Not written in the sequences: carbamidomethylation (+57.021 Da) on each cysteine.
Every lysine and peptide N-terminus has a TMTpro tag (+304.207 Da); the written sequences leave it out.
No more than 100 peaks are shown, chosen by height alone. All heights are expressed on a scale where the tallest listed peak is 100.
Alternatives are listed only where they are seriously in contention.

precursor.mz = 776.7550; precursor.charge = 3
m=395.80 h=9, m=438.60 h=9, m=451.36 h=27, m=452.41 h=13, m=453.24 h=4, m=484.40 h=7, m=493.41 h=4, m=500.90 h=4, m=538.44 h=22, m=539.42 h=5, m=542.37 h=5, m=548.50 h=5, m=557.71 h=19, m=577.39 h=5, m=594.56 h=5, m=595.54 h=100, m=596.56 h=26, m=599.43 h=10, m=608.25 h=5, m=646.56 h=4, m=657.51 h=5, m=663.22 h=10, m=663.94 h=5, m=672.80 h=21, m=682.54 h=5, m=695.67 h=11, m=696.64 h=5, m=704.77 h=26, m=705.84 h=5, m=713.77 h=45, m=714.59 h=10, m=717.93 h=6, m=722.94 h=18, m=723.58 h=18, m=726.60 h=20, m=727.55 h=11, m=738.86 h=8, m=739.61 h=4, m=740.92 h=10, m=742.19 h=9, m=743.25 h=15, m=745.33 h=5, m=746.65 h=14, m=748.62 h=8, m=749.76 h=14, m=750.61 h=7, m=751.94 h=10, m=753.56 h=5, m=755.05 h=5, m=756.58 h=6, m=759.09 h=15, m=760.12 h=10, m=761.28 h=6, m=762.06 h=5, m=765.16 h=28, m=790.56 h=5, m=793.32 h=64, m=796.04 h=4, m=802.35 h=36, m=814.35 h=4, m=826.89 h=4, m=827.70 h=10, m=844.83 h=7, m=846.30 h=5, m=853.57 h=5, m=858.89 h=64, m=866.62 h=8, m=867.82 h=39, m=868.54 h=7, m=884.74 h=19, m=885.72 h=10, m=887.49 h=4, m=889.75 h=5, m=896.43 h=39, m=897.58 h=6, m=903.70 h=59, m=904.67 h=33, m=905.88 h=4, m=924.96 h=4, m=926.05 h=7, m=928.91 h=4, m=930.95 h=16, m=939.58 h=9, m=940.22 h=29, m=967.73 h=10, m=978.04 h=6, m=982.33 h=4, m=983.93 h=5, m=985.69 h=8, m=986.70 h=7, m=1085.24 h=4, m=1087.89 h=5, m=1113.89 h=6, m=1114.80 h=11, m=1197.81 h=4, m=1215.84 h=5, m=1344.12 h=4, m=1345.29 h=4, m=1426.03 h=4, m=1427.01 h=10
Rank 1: HGFSGIPITETGTMGSK
Reliability: confident
Elemental formula: C90[13C]14H168N22[15N]4O31S | Share of listed intensity explained: 62% | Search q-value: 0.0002 | Source protein: Inosine-5'-monophosphate dehydrogenase 1 (IMPDH1, P20839) | Position in protein: 137-153 | Organism: Homo sapiens | Observed mass: 2327.243 Da
Peak annotations:
| m/z | ion |
|---|---|
| 451.36 | y1 |
| 538.44 | y2 |
| 595.54 | y3 |
| 726.60 | y4 |
| 827.70 | y5 |
| 884.74 | y6 |
| 985.69 | y7 |
| 1114.80 | y8 |
| 1215.84 | y9 |
| 1426.03 | y11 |
| 713.77 | y11 2+ |
| 646.56 | b3 |
| 790.56 | b5 |
| 395.80 | b5 2+ |
| 903.70 | b6 |
| 1113.89 | b8 |
| 557.71 | b8 2+ |
| 672.80 | b10 2+ |
| 722.94 | b11 2+ |
| 802.35 | b13 2+ |
| 867.82 | b14 2+ |
| 896.43 | b15 2+ |
| 939.58 | b16 2+ |
| 866.62 | y6-H2O |
| 967.73 | y7-H2O |
| 704.77 | y11-H2O 2+ |
| 1427.01 | b11-H2O |
| 793.32 | b13-H2O 2+ |
| 858.89 | b14-H2O 2+ |
| 539.42 | y2 M+1 |
| 596.56 | y3 M+1 |
| 727.55 | y4 M+1 |
| 885.72 | y6 M+1 |
| 904.67 | b6 M+1 |

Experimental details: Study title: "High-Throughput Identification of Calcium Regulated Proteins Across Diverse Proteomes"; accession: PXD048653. Sample organism: Homo sapiens. The sample: strain: HEK293T; material: cell lysate, soluble fraction after heating; treatment: thermal gradient 42-62 °C (PISA). The digestion used trypsin. MS2 spectra: CID, acquired on Orbitrap Eclipse. Fragment m/z values are accurate only to about 0.5.